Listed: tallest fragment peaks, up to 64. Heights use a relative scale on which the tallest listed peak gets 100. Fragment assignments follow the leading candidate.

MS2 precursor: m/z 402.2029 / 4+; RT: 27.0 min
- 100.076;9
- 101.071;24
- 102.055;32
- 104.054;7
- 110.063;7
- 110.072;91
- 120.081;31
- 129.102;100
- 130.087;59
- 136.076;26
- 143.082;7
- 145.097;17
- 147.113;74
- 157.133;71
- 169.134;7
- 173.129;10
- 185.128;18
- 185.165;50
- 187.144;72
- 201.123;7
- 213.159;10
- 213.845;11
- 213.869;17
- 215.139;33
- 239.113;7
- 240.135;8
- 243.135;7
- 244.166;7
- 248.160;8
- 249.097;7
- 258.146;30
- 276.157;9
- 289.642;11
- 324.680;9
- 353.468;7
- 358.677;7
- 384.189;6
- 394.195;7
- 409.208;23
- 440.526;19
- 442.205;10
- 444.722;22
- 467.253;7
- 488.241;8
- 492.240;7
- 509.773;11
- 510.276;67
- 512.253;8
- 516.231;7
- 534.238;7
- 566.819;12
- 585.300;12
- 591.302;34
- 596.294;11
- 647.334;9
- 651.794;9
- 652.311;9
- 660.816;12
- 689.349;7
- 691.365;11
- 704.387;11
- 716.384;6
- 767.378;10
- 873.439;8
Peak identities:
  129.102 y1-H2O
  110.072 Imm-H
  147.113 y1
  130.087 y1-NH3
  102.055 Imm-E
  258.146 y2-H2O
  101.071 Imm-Q
  444.722 b8²⁺
  145.097 a2
  660.816 y11²⁺
  596.294 y10²⁺
  652.311 y11-NH3²⁺
  276.157 y2
  647.334 y5
  651.794 y11-H2O²⁺
  512.253 y13³⁺
  534.238 y4
  492.240 y8²⁺
  516.231 y4-H2O
Best candidate: ATLEHAHQALEEEK
How sure: 0.98
Runners-up: none in contention
Intensity explained: 42%
Backbone bonds with an ion: 9 of 13
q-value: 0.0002
From protein: Guanylate cyclase soluble subunit alpha-1 (Gucy1a1, Q9ERL9)
Species: Mus musculus
Neutral mass: 1604.782 Da

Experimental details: The sample is from Mus musculus. Proteolytic enzyme: trypsin. Tandem mass spectra were obtained on Q Exactive HF by means of HCD fragmentation.